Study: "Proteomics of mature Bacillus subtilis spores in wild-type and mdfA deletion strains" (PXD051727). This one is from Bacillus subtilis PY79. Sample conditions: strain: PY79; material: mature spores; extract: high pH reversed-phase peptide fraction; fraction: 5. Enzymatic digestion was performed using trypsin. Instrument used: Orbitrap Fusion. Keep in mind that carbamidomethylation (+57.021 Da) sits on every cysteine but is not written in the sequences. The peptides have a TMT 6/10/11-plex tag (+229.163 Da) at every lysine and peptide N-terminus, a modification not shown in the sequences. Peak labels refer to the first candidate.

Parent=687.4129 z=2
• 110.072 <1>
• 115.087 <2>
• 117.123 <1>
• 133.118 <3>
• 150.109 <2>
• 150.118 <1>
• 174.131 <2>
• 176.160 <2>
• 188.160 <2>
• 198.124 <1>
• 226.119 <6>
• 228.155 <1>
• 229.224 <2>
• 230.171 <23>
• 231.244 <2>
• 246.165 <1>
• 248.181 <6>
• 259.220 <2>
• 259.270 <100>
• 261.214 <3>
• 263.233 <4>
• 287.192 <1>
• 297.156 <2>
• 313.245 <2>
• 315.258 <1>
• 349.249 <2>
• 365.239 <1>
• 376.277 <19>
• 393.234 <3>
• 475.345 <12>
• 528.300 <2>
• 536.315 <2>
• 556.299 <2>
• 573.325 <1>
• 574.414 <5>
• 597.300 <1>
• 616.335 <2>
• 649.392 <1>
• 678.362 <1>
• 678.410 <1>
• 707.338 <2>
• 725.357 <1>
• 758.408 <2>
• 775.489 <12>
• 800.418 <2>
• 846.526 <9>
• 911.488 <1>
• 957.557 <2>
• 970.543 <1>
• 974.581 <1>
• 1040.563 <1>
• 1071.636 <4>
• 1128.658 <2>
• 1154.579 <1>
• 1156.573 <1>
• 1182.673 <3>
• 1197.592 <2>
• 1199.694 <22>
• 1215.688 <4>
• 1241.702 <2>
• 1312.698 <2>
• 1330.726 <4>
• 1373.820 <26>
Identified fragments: y1 376.277; y2 475.345; y3 574.414; y5 775.489; y6 846.526; y7 974.581; b1 287.192; b3 528.300; b6 800.418; y7-NH3 957.557; precursor-H2O++ 678.410; precursor 1373.820; tag ion 230.171
Hits:
#1 GP[Oxidation]QASNVVK: 75%